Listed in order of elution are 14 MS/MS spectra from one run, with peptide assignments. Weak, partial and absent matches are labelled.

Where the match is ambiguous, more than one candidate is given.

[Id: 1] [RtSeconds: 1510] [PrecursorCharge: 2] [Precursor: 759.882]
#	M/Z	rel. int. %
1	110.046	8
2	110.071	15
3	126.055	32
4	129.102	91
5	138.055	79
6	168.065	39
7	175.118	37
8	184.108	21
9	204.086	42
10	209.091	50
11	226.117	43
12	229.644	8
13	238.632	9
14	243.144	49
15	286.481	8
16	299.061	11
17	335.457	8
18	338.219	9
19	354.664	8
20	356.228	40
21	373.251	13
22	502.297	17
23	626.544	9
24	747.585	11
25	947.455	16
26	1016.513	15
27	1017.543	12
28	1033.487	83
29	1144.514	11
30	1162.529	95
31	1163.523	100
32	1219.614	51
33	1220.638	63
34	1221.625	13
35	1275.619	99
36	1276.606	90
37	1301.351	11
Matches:
1) KNIEKDLNEC(cam)QK (confidence 0.40)
Neutral mass: 1517.749 Da
Peak annotations:
1163.523  y9
1276.606  y10 +I
243.144  b2 +KN
356.228  b3 +I
129.102  y1-H2O
226.117  b2-NH3
338.219  b3-H2O

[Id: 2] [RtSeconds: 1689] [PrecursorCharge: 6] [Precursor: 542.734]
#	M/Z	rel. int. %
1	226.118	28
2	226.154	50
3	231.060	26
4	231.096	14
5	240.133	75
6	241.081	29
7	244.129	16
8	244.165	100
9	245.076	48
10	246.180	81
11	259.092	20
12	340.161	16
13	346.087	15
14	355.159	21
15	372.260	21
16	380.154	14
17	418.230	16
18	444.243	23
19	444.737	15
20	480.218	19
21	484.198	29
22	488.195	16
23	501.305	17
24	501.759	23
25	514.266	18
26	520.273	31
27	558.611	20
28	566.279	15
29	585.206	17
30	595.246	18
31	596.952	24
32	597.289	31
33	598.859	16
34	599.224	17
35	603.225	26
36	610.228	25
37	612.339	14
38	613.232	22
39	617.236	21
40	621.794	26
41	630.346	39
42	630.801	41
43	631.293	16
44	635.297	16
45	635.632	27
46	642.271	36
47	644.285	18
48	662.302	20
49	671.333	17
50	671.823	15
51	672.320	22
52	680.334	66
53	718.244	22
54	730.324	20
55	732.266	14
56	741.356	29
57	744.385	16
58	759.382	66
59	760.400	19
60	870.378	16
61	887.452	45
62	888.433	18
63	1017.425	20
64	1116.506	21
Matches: unassigned
Neutral mass: 3250.360 Da

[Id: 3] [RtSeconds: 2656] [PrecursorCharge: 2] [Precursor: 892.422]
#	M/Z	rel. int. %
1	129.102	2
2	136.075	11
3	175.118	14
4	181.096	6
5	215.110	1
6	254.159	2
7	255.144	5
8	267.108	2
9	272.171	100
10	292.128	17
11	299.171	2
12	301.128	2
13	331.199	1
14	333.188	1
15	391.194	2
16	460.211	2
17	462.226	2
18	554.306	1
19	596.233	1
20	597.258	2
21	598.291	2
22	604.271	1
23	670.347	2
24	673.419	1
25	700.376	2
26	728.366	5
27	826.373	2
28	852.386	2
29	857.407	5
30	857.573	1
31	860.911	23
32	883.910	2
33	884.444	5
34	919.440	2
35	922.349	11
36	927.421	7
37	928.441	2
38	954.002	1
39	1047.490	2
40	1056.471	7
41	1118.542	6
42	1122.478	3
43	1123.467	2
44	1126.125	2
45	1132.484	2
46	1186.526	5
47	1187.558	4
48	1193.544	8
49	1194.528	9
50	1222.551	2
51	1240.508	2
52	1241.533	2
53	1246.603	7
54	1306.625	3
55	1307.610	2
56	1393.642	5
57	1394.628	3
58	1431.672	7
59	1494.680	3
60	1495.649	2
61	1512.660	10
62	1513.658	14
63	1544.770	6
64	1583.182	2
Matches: no confident match
Neutral mass: 1782.829 Da

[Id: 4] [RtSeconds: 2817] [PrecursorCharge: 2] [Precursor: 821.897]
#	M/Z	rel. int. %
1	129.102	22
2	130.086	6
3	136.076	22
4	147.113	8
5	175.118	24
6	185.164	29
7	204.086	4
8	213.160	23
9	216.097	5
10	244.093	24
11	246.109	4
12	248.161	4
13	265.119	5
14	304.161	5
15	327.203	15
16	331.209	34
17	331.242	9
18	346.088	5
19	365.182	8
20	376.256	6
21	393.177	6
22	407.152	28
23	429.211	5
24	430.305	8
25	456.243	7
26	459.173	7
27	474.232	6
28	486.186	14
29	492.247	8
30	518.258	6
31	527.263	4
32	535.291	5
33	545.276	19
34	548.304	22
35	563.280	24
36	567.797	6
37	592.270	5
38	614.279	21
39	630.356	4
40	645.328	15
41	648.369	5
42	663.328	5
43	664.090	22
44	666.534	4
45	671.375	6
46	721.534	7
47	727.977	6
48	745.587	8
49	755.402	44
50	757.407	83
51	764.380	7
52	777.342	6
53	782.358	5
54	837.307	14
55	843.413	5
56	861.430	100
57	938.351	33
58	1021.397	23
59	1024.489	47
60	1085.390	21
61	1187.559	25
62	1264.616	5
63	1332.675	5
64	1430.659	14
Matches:
1) IVNEYYPTDGDKTK (confidence 0.99)
PTMs: none
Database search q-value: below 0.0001
Neutral mass: 1641.779 Da
Peak annotations:
147.113  y1 +K
248.161  y2 +T
376.256  y3 +K
548.304  y5 +GD
663.328  y6 +D
764.380  y7 +T
861.430  y8 +P
1024.489  y9 +Y
1187.559  y10 +Y
213.160  b2 +IV
327.203  b3 +N
456.243  b4 +E
129.102  y1-H2O
130.086  y1-NH3
645.328  y6-H2O
843.413  y8-H2O
185.164  a2
486.186  PTDGD internal
614.279  PTDGDK internal
136.076  imm. Y

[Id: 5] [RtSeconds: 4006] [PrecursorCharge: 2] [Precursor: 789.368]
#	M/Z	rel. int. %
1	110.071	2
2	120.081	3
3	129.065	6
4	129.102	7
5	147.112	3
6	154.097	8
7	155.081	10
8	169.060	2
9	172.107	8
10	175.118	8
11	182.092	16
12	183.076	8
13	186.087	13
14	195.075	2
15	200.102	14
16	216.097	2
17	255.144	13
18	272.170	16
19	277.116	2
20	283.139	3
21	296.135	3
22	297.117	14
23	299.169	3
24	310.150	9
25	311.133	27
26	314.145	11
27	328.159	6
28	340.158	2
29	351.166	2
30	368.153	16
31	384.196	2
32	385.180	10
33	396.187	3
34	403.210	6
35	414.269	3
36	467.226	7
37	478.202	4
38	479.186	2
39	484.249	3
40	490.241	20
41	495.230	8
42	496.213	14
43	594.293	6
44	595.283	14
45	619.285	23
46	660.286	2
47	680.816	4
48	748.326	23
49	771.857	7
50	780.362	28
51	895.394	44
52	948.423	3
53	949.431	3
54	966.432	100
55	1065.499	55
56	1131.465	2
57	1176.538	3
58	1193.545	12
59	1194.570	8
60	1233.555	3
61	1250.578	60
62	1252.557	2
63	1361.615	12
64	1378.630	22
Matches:
1) QAQLNGDSSLTDNSK (confidence 0.55)
Neutral mass: 1576.721 Da
Peak annotations:
147.112  y1 +K
966.432  y9
1250.578  y12 +LNG
1378.630  y13 +Q
200.102  b2 +QA
328.159  b3 +Q
129.102  y1-H2O
948.423  y9-H2O
1233.555  y12-NH3
1361.615  y13-NH3
680.816  y13-H2O++
182.092  b2-H2O
183.076  b2-NH3
310.150  b3-H2O
311.133  b3-NH3
594.293  b6-H2O
595.283  b6-NH3
172.107  a2
780.362  precursor-H2O++

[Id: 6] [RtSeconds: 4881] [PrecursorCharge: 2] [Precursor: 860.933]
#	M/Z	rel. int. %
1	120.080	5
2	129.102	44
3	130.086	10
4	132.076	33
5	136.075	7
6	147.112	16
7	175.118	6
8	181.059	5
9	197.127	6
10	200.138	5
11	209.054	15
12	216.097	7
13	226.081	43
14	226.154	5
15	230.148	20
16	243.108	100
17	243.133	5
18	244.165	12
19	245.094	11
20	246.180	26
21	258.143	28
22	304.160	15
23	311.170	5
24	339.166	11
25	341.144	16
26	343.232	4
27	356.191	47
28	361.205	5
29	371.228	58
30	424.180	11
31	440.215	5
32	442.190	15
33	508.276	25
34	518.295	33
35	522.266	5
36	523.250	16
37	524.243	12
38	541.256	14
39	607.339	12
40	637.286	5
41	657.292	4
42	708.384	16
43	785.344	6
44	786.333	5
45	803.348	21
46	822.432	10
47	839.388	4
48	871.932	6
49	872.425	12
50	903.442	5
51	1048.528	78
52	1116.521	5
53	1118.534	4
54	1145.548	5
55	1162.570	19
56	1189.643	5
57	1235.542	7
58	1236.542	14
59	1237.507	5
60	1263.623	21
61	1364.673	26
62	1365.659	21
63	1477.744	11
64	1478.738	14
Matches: unassigned
Neutral mass: 1719.851 Da
Some peaks fit a peptide that may have been co-isolated: NQLTTNPENTVFDVK, 2+, precursor 860.43. Ions: y1 147.112, b2 243.108, y2 246.180, b3 356.191, y3 361.205, y4 508.276, y7 822.432, y9 1048.528, y10 1162.570, y11 1263.623, y12 1364.673, y13 1477.744

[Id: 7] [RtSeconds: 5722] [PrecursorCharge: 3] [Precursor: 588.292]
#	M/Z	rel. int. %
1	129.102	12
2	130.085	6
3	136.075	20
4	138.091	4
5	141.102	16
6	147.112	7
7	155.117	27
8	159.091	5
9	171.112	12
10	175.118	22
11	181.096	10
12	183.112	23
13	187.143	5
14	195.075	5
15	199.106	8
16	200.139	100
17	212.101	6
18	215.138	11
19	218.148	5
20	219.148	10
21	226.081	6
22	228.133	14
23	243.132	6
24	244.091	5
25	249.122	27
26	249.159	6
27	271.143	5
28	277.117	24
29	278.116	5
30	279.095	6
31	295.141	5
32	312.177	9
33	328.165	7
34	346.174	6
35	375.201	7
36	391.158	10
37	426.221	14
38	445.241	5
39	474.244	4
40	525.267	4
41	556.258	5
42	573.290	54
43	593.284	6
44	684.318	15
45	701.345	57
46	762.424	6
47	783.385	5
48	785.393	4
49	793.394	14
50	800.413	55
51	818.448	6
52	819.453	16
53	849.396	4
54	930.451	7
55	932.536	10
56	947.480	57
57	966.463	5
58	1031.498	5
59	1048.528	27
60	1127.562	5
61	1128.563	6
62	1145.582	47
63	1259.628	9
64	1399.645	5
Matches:
1) NIFENPTFVQFNHR (confidence 0.99)
PTMs: none
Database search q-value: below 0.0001
Source protein: COX15 (MEDL_57111, A0A8S3UUY7)
Residues: 331-344
Neutral mass: 1761.854 Da
Peak annotations:
175.118  y1 +R
312.177  y2 +H
426.221  y3 +N
573.290  y4 +F
701.345  y5 +Q
800.413  y6 +V
947.480  y7 +F
474.244  y7++
1048.528  y8 +T
1145.582  y9 +P
1259.628  y10 +N
228.133  b2 +NI
375.201  b3 +F
556.258  y4-NH3
684.318  y5-NH3
783.385  y6-NH3
930.451  y7-NH3
1031.498  y8-NH3
1127.562  y9-H2O
1128.563  y9-NH3
200.139  a2
171.112  PT-CO internal
181.096  PT-H2O internal
199.106  PT internal
212.101  NP internal
226.081  EN-H2O internal
244.091  EN internal
249.122  TF internal
277.117  FE internal
328.165  PTF-H2O internal
346.174  PTF internal
391.158  FEN internal
445.241  PTFV internal

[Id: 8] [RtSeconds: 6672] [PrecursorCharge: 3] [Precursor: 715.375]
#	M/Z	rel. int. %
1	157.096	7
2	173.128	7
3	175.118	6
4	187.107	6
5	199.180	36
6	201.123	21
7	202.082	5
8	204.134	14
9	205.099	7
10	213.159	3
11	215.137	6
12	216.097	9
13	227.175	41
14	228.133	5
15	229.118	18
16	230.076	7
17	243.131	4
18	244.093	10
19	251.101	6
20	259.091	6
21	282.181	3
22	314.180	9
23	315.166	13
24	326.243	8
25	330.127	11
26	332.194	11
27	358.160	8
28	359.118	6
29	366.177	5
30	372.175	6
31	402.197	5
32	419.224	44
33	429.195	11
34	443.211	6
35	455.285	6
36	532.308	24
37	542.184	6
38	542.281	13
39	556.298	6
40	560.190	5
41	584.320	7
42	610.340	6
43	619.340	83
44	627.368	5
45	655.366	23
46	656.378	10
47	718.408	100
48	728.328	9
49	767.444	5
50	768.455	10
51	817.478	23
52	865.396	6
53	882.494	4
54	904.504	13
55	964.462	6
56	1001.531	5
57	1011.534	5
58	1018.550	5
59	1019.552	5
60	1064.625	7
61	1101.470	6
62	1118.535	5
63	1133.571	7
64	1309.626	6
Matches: unknown
Neutral mass: 2143.103 Da

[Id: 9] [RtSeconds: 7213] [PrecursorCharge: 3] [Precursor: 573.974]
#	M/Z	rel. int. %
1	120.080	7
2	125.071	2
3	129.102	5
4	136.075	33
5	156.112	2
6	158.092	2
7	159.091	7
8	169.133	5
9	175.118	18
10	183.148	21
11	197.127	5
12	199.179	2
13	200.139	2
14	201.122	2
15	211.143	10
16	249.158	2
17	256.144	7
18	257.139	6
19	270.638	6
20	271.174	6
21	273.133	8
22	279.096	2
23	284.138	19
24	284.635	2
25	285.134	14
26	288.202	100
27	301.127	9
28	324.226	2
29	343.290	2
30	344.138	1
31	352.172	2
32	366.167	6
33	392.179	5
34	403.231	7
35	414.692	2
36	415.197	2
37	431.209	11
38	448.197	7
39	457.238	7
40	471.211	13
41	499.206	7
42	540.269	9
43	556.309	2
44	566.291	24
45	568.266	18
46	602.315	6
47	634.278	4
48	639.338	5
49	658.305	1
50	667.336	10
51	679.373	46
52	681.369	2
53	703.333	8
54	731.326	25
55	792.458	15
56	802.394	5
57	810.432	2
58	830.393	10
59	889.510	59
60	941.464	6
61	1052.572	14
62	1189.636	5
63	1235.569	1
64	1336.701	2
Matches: unidentified
Neutral mass: 1718.900 Da

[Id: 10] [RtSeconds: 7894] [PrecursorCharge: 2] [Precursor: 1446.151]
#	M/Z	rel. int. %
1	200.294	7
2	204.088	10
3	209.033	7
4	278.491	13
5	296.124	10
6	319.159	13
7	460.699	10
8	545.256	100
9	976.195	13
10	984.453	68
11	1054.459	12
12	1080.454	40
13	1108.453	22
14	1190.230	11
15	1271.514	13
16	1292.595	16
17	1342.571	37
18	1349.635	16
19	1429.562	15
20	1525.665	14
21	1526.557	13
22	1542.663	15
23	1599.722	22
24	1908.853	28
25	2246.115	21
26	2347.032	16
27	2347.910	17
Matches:
1) DYLTDFSEHYASLGPPNPDNLPEDGK (confidence 0.90)
PTMs: none
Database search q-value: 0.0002
Neutral mass: 2890.287 Da
Peak annotations:
319.159  y3 +DGK
545.256  y5 +PE
984.453  y9
1292.595  y12 +PPN
1349.635  y13 +G
1108.453  b9
1271.514  b10 +Y
1342.571  b11 +A
1429.562  b12 +S
1542.663  b13 +L
1599.722  b14 +G
2347.032  b21
1080.454  a9

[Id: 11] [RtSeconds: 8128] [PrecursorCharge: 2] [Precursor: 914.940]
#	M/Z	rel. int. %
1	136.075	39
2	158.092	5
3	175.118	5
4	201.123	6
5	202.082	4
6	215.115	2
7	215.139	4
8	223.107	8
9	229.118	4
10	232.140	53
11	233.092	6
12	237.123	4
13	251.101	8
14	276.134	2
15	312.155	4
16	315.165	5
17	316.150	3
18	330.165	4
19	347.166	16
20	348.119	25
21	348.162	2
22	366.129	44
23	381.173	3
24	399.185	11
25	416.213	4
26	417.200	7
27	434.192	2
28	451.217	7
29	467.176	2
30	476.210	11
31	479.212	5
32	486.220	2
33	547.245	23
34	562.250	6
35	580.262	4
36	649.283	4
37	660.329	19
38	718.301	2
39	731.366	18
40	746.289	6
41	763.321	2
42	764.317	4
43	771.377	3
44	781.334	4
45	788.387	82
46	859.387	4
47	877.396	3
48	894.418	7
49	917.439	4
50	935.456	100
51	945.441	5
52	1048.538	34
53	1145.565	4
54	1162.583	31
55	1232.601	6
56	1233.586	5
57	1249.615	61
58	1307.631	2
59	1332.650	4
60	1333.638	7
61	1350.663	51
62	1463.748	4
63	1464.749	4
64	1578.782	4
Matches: unidentified
Neutral mass: 1827.865 Da

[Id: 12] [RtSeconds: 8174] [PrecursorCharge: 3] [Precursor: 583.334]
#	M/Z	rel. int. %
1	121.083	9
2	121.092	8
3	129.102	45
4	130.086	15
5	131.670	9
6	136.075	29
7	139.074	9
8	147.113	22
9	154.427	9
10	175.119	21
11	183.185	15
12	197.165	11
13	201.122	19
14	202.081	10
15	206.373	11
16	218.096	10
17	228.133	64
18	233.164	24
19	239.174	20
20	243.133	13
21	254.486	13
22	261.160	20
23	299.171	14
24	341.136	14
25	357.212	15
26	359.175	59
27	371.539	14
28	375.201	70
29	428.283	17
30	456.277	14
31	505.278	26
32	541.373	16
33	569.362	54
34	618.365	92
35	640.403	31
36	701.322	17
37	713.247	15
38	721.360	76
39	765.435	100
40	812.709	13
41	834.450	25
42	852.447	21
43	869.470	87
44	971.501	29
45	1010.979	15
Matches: no reliable match
Neutral mass: 1746.980 Da

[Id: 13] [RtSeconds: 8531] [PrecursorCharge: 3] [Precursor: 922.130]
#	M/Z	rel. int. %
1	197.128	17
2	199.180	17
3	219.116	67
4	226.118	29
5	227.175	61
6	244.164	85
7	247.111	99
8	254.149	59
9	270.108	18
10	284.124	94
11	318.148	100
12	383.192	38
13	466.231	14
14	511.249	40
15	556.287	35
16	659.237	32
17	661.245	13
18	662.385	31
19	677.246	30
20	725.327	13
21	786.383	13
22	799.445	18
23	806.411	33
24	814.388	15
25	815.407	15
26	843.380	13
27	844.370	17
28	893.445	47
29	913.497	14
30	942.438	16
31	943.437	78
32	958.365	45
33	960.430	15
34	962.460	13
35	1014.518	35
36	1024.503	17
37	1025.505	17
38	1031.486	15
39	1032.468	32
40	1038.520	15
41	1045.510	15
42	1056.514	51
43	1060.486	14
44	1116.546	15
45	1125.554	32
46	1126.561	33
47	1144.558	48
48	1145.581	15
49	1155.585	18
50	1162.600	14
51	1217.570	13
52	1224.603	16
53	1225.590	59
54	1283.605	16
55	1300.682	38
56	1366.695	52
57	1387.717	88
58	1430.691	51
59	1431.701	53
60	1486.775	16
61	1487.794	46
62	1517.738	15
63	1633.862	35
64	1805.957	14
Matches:
1) M(ox)VAPADVQMTAFVSSSDVLHSFALPK (confidence 0.90)
PTMs: oxidation on M1
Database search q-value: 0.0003
Neutral mass: 2763.368 Da
Peak annotations:
244.164  y2 +PK
662.385  y6
799.445  y7 +H
1300.682  y12
1387.717  y13 +S
1486.775  y14 +V
1633.862  y15 +F
1805.957  y17 +TA
247.111  b2 +M(ox)V
318.148  b3 +A
1060.486  b10
1024.503  y19-NH3++
254.149  b3-CH4SO
219.116  a2
284.124  PAD internal
383.192  PADV internal
511.249  PADVQ internal

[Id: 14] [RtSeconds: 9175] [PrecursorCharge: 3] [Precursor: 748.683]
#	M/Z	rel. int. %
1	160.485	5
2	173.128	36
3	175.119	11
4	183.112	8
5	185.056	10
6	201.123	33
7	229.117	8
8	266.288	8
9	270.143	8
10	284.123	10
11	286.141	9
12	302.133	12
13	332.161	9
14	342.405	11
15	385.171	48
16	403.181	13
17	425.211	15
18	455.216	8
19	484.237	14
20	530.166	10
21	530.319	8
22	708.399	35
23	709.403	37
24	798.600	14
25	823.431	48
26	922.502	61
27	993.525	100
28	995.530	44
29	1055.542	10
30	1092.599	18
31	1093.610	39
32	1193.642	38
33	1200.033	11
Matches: unidentified
Neutral mass: 2243.027 Da
Some peaks fit a peptide that may have been co-isolated: DSVTVAVDAVIYSR, 2+, precursor 747.89. Ions: y1 175.119, b3 302.133, b4 403.181, y3 425.211, y6 708.399, y7 823.431, y8 922.502, y10 1092.599

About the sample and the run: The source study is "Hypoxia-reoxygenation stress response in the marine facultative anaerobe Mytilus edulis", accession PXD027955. The biological source of the sample is Mytilus edulis. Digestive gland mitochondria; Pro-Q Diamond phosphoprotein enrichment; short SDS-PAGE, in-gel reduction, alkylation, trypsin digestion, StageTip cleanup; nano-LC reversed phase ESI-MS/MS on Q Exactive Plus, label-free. Conditions of this sample: material: digestive gland mitochondria; extract: phosphoprotein enrichment; treatment: hypoxia-reoxygenation (10 min anoxia, 15 min reoxygenation). Digest: trypsin.